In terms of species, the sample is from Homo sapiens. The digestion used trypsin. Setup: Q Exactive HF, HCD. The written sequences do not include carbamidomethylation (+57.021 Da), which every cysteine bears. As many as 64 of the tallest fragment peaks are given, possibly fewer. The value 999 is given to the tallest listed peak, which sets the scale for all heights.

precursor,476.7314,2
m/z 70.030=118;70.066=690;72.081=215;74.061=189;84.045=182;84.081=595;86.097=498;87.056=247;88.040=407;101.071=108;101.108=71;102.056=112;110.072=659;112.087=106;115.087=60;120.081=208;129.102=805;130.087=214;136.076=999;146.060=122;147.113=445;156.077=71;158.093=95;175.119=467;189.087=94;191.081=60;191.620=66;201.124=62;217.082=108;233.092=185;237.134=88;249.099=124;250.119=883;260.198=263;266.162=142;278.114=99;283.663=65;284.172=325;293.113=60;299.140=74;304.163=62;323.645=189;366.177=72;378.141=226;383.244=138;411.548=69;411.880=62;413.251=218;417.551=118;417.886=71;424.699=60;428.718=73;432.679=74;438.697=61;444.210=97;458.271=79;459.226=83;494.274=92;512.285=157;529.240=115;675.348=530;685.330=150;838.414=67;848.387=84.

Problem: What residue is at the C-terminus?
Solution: K (lysine).

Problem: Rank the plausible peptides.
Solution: NYYEVHK
How sure: 99%

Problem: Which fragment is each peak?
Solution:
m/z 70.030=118 unassigned;70.066=690 unassigned;72.081=215 V immonium;74.061=189 unassigned;84.045=182 E-H2O immonium;84.081=595 K-NH3 immonium;86.097=498 unassigned;87.056=247 a1+;88.040=407 unassigned;101.071=108 unassigned;101.108=71 K immonium;102.056=112 E immonium;110.072=659 H immonium;112.087=106 unassigned;115.087=60 unassigned;120.081=208 unassigned;129.102=805 y1-H2O+;130.087=214 y1-NH3+;136.076=999 Y immonium;146.060=122 unassigned;147.113=445 y1+;156.077=71 unassigned;158.093=95 unassigned;175.119=467 unassigned;189.087=94 unassigned;191.081=60 unassigned;191.620=66 unassigned;201.124=62 unassigned;217.082=108 unassigned;233.092=185 unassigned;237.134=88 unassigned;249.099=124 unassigned;250.119=883 a2+;260.198=263 unassigned;266.162=142 y2-H2O+;278.114=99 b2+;283.663=65 unassigned;284.172=325 y2+;293.113=60 unassigned;299.140=74 unassigned;304.163=62 unassigned;323.645=189 unassigned;366.177=72 internal EVH;378.141=226 unassigned;383.244=138 y3+;411.548=69 unassigned;411.880=62 unassigned;413.251=218 unassigned;417.551=118 unassigned;417.886=71 unassigned;424.699=60 unassigned;428.718=73 unassigned;432.679=74 unassigned;438.697=61 unassigned;444.210=97 unassigned;458.271=79 unassigned;459.226=83 unassigned;494.274=92 y4-H2O+;512.285=157 y4+;529.240=115 internal YEVH;675.348=530 y5+;685.330=150 unassigned;838.414=67 y6+;848.387=84 unassigned.

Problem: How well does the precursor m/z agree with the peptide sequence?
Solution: Against the calculated m/z of 476.7298, the error is +3.4 ppm.

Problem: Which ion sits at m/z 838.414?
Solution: Identity of m/z 838.414: y6+ - the last 6 residues (YYEVHK), charge 1+.

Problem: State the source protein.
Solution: Protein regulator of cytokinesis 1 (PRC1, O43663), residues 343 to 349.

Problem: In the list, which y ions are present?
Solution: y1, y2, y3, y4, y5 and y6.